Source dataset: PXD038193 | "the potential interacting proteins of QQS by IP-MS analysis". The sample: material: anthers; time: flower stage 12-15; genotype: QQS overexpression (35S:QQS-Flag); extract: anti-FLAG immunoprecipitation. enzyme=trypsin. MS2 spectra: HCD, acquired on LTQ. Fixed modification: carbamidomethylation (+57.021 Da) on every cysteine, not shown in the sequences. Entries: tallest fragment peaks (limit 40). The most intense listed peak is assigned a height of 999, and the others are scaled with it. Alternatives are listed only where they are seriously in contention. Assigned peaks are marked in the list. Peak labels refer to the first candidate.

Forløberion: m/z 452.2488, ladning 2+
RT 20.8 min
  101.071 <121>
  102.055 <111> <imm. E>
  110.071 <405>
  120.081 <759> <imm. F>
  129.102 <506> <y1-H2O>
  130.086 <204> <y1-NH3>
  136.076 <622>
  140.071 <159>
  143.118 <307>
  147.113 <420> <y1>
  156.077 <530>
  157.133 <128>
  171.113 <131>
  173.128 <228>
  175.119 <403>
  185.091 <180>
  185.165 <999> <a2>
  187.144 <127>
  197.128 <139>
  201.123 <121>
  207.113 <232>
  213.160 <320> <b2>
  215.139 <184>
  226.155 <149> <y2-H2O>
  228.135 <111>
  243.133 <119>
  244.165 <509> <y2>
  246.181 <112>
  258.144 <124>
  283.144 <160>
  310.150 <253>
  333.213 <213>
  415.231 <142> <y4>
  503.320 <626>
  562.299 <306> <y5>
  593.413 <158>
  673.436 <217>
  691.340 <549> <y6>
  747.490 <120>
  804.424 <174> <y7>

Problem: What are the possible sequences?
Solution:
#1 VLEFGNPK | very high

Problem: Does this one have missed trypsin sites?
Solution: Count: 0.

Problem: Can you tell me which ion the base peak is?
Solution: The peak at m/z 185.165 is a2: the first 2 residues (VL), charge 1+, minus CO.